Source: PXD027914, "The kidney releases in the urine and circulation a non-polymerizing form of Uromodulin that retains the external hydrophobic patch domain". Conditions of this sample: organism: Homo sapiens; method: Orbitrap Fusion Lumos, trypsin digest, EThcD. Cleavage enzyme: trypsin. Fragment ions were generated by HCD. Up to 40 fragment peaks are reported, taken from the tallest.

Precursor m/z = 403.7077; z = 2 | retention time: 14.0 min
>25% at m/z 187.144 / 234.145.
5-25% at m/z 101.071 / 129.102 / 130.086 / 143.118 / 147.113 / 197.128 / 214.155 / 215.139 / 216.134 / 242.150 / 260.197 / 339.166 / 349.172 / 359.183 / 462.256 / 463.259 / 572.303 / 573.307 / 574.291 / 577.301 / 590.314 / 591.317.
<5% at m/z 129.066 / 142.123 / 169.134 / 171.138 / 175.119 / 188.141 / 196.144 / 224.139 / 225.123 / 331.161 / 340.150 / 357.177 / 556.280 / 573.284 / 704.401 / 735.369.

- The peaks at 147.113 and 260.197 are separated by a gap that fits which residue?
  Gap: 113.084 | Match: leucine or isoleucine (L/I) | Residue mass: 113.084

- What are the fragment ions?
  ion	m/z
a2	101.071
b2	129.066
y1-18	129.102
y1-17	130.086
y1	147.113
y2	260.197
y6-17(2+)	331.161
y7-18(2+)	359.183
y5	577.301
y7	735.369

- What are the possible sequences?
  AGTGMELK - 99%

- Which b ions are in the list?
  b2.

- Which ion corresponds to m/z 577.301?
  The peak at m/z 577.301 is y5: the last 5 residues (GMELK), charge 1+.

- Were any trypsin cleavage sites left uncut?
  No, none.